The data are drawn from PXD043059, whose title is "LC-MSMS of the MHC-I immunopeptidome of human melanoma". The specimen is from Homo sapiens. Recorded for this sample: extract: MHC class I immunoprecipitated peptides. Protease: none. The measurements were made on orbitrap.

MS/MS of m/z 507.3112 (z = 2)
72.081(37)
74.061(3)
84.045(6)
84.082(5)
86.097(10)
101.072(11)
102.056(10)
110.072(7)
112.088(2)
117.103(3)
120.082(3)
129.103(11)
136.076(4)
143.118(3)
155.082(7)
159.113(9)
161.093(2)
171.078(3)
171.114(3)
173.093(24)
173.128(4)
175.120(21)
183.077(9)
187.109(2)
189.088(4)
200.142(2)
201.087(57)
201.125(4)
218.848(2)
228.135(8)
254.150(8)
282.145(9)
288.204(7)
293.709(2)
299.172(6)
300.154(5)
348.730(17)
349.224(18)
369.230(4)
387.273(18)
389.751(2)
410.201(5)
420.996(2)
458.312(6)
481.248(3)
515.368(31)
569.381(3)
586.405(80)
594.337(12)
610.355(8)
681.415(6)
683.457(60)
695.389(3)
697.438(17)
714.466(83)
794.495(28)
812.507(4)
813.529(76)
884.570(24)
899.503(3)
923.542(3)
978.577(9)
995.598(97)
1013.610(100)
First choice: EAVQAKVLR, probability 0.99
Monoisotopic mass: 1012.6029 Da
Explained intensity: 67%
Backbone bonds with an ion: 8 of 8
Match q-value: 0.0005
Protein match: Lysine-specific demethylase 2A (KDM2A, Q9Y2K7)
Organism: Homo sapiens
Precursor neutral mass: 1012.608 Da
Order not fixed by the main ion series: none
Peak assignments:
72.081(37) (Imm-V)
74.061(3) (?)
84.045(6) (Imm-E-H2O)
84.082(5) (Imm-K-NH3)
86.097(10) (Imm-L/I)
101.072(11) (Imm-Q)
102.056(10) (a1)
110.072(7) (?)
112.088(2) (Imm-R-NH3)
117.103(3) (?)
120.082(3) (?)
129.103(11) (?)
136.076(4) (?)
143.118(3) (AV-CO internal)
155.082(7) (?)
159.113(9) (?)
161.093(2) (?)
171.078(3) (?)
171.114(3) (AV internal)
173.093(24) (a2)
173.128(4) (?)
175.120(21) (y1)
183.077(9) (b2-H2O)
187.109(2) (?)
189.088(4) (?)
200.142(2) (AK internal)
201.087(57) (b2)
201.125(4) (?)
218.848(2) (?)
228.135(8) (VQ internal)
254.150(8) (?)
282.145(9) (b3-H2O)
288.204(7) (y2)
293.709(2) (y5++)
299.172(6) (AVQ internal)
300.154(5) (b3)
348.730(17) (?)
349.224(18) (y6-NH3++)
369.230(4) (?)
387.273(18) (y3)
389.751(2) (?)
410.201(5) (b4-H2O)
420.996(2) (?)
458.312(6) (?)
481.248(3) (?)
515.368(31) (y4)
569.381(3) (y5-NH3)
586.405(80) (y5)
594.337(12) (?)
610.355(8) (?)
681.415(6) (?)
683.457(60) (?)
695.389(3) (?)
697.438(17) (y6-NH3)
714.466(83) (y6)
794.495(28) (?)
812.507(4) (?)
813.529(76) (y7)
884.570(24) (y8)
899.503(3) (?)
923.542(3) (?)
978.577(9) (?)
995.598(97) (?)
1013.610(100) (prec)